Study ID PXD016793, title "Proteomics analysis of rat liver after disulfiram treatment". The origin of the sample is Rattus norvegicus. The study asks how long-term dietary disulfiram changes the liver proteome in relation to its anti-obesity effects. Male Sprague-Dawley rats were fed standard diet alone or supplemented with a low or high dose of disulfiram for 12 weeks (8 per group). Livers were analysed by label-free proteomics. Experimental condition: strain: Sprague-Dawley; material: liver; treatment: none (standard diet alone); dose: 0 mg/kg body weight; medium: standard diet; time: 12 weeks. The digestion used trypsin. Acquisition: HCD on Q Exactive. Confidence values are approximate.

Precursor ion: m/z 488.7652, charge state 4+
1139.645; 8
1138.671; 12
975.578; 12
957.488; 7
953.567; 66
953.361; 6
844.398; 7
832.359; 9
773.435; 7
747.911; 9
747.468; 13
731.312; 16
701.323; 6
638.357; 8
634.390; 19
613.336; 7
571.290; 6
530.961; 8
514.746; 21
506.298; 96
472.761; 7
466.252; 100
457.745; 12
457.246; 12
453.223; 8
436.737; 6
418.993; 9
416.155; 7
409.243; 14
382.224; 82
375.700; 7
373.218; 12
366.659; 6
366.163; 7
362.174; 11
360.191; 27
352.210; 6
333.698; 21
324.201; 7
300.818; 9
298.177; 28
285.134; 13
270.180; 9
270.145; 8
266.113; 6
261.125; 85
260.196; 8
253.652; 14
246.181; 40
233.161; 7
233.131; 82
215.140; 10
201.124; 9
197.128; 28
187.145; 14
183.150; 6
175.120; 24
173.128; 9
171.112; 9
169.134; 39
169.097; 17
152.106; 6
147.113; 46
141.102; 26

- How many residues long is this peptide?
  16 residues.

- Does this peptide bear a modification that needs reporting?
  Yes - oxidation on M1.

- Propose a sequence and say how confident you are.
  M[Oxidation]LTPAFHYDILKPYVK 0.99

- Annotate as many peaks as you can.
  506.298 -> y_4, 261.125 -> b_2, 233.131 -> a_2, 147.113 -> y_1, 246.181 -> y_2, 298.177 -> b_3-CH4SO, 197.128 -> b_2-CH4SO, 360.191 -> int. PYV, 634.390 -> y_5, 731.312 -> int. PAFHYD, 409.243 -> y_3, 253.652 -> y_4(2+), 747.468 -> y_6, 975.578 -> y_8, 362.174 -> b_3, 453.223 -> int. PAFH, 530.961 -> y_13(3+), 270.145 -> int. TPA, 638.357 -> y_10(2+), 613.336 -> b_6-CH4SO, 416.155 -> int. HYD, 472.761 -> p-CH4SO(4+)

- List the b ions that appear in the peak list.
  b2 and b3.

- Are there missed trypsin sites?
  No, none.

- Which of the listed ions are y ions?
  y1, y2, y3, y4, y5, y6, y8, y10 and y13.